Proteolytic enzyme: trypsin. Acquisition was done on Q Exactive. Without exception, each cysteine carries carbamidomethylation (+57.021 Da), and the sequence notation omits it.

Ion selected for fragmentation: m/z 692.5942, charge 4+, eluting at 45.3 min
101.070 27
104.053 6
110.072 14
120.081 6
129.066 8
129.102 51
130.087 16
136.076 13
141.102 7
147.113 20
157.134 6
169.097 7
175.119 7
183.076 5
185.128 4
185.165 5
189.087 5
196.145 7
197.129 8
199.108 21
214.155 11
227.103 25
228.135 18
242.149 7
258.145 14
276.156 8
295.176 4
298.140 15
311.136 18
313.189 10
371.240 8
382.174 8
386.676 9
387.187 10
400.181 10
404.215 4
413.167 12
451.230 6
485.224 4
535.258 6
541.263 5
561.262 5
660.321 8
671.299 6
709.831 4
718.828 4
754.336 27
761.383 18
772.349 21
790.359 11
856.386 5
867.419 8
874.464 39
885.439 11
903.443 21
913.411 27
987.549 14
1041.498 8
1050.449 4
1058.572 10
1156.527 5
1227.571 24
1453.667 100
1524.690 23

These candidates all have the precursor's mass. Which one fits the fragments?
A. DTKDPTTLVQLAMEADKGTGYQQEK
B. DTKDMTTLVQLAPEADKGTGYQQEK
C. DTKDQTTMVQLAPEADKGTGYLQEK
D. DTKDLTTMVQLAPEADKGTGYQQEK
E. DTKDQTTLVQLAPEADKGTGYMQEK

E fits best. The b and y ion matches total 3 for A, 3 for B, 5 for C, 3 for D and 14 for E.

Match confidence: 0.99
Peaks accounted for:
imm(Q)	101.07
imm(M)	104.05
y1-H2O	129.10
y1-NH3	130.09
imm(Y)	136.08
internal AP-CO	141.10
y1	147.11
internal LA-CO	157.13
internal AP	169.10
internal LA	185.13
a2	189.09
internal PE-CO	199.11
internal QL-CO	214.16
internal PE	227.10
internal VQ	228.14
internal QL	242.15
y2-H2O	258.15
y2	276.16
internal APE	298.14
internal QLA	313.19
b7-H2O++	386.68
y3-NH3	387.19
y3	404.22
internal PEAD	413.17
y13+++	485.22
y4	535.26
internal PEADK	541.26
b6-H2O	671.30
y13-NH3++	718.83
y14-NH3++	754.34
b7-H2O	772.35
b7	790.36
y7	856.39
b8-H2O	885.44
b8	903.44
y8	913.41
y9	1041.50
y10	1156.53
y11	1227.57
y13	1453.67
y14	1524.69